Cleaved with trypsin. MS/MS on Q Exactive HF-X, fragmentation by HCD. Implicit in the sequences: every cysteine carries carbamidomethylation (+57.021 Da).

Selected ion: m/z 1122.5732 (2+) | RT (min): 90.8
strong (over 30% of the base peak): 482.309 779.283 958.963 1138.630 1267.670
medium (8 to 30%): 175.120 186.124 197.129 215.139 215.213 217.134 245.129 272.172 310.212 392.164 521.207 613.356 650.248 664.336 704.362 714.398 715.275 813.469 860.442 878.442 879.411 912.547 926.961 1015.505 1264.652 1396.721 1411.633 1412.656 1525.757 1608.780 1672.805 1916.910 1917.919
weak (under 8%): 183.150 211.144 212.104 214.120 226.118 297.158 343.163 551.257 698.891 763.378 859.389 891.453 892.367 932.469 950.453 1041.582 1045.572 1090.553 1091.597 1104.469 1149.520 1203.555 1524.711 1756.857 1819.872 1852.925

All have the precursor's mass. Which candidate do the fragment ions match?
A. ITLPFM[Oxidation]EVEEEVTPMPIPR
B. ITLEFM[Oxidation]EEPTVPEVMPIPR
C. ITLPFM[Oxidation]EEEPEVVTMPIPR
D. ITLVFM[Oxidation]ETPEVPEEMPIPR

C, that is, ITLPFM[Oxidation]EEEPEVVTMPIPR.

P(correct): 99%
Fragment ions: 175.120 (y1); 183.150 (int LP-CO); 197.129 (b2-H2O); 211.144 (int LP); 215.139 (b2); 217.134 (int PF-CO); 245.129 (int PF); 272.172 (y2); 310.212 (b3-H2O); 392.164 (int PFM[Oxidation]); 482.309 (y4); 521.207 (int PFM[Oxidation]E); 613.356 (y5); 650.248 (int PFM[Oxidation]EE); 714.398 (y6); 763.378 (y13 2+); 813.469 (y7); 912.547 (y8); 926.961 (y16-CH4SO 2+); 950.453 (y16-NH3 2+); 958.963 (y16 2+); 1015.505 (y17 2+); 1041.582 (y9); 1138.630 (y10); 1203.555 (b10); 1267.670 (y11); 1396.721 (y12); 1525.757 (y13); 1672.805 (y14); 1819.872 (y15); 1852.925 (y16-CH4SO); 1916.910 (y16); 1917.919 (y16 isotope)